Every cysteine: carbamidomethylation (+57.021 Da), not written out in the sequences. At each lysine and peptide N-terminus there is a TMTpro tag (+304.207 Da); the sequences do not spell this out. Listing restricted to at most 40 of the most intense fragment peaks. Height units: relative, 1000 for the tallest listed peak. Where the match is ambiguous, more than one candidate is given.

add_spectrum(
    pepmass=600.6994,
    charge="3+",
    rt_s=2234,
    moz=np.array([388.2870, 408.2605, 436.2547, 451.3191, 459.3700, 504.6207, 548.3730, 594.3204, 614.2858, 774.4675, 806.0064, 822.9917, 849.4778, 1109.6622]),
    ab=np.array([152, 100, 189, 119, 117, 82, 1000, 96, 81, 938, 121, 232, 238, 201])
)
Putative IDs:
1. MTGKPEPK (0.99)
Mods: only the fixed ones | Molecular formula: C62[13C]21H141N13[15N]6O21S | Calculated monoisotopic mass: 1799.0797 Da | Error: -1.8 ppm | Explained intensity: 67% | Bonds covered: 5 of 7 | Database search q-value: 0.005 | From protein: 5'-nucleotidase domain-containing protein 1 (NT5DC1, Q5TFE4) | Protein positions: 300-307 | Organism: Homo sapiens | Order taken from the database: T2-G3, P5-E6
Interpreted peaks: 408.26 (a1), 436.25 (b1), 451.32 (y1), 548.37 (y2), 594.32 (b3), 774.47 (y4)

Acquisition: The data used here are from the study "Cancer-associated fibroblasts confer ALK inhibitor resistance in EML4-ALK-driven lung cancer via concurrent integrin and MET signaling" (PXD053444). Organism: Homo sapiens. Conditions of this sample: run type: fraction series; extract: whole proteome (no phospho-enrichment); tmt channels: vehicle (DMSO) or ALK inhibitor (AL1), monoculture or coculture with fibroblasts, 4 replicates each; fraction: 22. Proteins were digested with trypsin. Data acquired on Q Exactive.